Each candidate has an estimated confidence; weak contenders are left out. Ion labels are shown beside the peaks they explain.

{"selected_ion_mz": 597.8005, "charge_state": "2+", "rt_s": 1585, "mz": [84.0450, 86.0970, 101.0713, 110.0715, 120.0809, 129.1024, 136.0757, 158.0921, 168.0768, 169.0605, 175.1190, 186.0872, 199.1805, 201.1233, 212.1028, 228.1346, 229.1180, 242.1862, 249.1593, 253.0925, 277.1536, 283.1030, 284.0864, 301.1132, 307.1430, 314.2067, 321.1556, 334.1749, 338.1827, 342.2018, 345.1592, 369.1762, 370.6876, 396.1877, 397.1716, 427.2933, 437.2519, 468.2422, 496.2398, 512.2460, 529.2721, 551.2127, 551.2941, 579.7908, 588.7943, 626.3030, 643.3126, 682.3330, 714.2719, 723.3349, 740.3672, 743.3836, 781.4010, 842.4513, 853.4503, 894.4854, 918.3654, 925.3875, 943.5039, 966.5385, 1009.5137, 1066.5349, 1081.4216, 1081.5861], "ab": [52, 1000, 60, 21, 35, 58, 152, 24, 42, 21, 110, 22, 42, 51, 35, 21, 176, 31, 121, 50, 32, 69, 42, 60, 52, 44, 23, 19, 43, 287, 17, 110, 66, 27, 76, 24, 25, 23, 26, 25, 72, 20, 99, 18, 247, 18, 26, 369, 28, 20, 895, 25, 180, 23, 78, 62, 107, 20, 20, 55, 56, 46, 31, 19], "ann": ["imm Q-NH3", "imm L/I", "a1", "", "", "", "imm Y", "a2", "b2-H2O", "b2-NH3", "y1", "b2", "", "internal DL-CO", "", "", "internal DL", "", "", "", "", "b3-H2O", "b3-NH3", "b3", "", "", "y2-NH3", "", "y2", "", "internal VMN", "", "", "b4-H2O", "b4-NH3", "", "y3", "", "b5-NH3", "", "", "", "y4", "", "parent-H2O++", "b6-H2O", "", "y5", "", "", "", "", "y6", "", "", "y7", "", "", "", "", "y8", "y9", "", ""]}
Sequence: QGDLVMNVYR
Conf.: very high, 99%
Modifications: none; Elemental formula: C51H83N15O16S; Monoisotopic mass: 1193.5863 Da; Share of listed intensity explained: 56%; From protein: Fatty acid synthase (FASN, P49327); Protein positions: 1498-1507; Organism: Homo sapiens; Residues whose order the peaks leave open: none

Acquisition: Taxon: Homo sapiens. Sample details: run type: fraction series; strain: Hep3B; material: cells; health: hepatocellular carcinoma; method: Q Exactive, data-dependent LC-MS/MS; fraction: fraction 3. Method used for fragmentation: HCD.